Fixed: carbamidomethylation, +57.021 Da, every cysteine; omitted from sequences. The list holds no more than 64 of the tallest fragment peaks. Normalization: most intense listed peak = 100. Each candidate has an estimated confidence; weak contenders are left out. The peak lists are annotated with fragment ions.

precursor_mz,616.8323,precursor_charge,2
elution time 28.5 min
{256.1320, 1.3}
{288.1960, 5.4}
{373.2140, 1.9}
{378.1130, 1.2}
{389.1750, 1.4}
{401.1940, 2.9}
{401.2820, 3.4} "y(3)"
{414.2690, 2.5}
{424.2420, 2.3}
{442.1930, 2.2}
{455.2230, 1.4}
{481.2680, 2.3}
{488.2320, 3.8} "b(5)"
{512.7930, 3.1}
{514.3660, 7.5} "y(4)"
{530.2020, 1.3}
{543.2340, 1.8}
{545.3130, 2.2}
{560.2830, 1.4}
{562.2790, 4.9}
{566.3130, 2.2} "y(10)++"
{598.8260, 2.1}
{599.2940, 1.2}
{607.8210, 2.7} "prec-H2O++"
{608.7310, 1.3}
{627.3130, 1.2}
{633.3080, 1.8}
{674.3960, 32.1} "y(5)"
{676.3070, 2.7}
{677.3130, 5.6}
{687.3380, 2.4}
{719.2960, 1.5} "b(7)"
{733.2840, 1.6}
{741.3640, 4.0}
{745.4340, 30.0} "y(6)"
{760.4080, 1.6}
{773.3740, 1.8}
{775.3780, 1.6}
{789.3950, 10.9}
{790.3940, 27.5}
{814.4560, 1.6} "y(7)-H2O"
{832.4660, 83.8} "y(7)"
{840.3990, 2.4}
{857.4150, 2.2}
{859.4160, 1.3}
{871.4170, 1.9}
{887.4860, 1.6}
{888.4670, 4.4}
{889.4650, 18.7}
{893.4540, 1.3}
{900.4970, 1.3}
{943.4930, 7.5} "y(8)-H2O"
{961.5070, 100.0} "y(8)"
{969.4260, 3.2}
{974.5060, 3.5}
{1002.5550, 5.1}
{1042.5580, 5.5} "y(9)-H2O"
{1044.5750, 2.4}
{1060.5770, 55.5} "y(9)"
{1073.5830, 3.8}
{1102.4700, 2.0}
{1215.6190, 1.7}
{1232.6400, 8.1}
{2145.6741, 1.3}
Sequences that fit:
1) TAVESACLLLR: 99%
PTMs: only the fixed ones
Molecular formula: C52H93N15O17S
Calculated mass: 1231.6595 Da
Species: Periconia digitata
Order not fixed by the main ion series: L9-R11

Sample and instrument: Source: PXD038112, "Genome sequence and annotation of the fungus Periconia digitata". The biological source of the sample is Periconia digitata. Proteomic data were generated to support genome annotation of the fungus Periconia digitata, grown in several liquid media. Mycelium proteins were extracted sequentially with different buffers and analysed by LC-MS/MS. Experimental condition: strain: Y3 (CNCM I-4278); material: mycelium. The protein sample was treated with trypsin for digestion. Measurements were performed with timsTOF Pro as the instrument.